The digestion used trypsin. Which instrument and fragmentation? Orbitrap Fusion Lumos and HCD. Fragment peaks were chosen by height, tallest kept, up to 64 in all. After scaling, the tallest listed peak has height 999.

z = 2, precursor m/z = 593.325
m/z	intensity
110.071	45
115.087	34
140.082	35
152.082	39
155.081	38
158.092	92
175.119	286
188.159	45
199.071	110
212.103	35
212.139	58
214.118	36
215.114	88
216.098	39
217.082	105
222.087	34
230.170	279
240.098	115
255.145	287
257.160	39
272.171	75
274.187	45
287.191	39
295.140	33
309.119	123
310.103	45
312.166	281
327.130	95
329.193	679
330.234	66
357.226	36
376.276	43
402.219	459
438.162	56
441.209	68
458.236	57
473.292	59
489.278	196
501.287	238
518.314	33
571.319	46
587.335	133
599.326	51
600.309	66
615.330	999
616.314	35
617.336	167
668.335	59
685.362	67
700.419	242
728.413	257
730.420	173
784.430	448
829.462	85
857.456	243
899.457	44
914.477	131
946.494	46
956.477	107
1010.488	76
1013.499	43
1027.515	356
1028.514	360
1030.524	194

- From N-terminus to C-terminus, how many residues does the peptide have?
  Residues: 9.

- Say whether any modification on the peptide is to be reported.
  Yes: a TMT 6/10/11-plex tag on the N-terminus.

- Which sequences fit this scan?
  (tmt)-GDVNIEGPR (near certain)

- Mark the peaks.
  155.081: int GP | 158.092: y1-NH3 | 175.119: y1 | 214.118: int VN | 230.170: cleaved tag | 255.145: y2-NH3 | 272.171: y2 | 287.191: b1 | 312.166: y3-NH3 | 329.193: y3 | 402.219: b2 | 441.209: y4-NH3 | 458.236: y4 | 473.292: a3 | 501.287: b3 | 571.319: y5 | 587.335: a4 | 615.330: b4 | 668.335: y6-NH3 | 685.362: y6 | 700.419: a5 | 728.413: b5 | 784.430: y7 | 829.462: a6 | 857.456: b6 | 899.457: y8 | 914.477: b7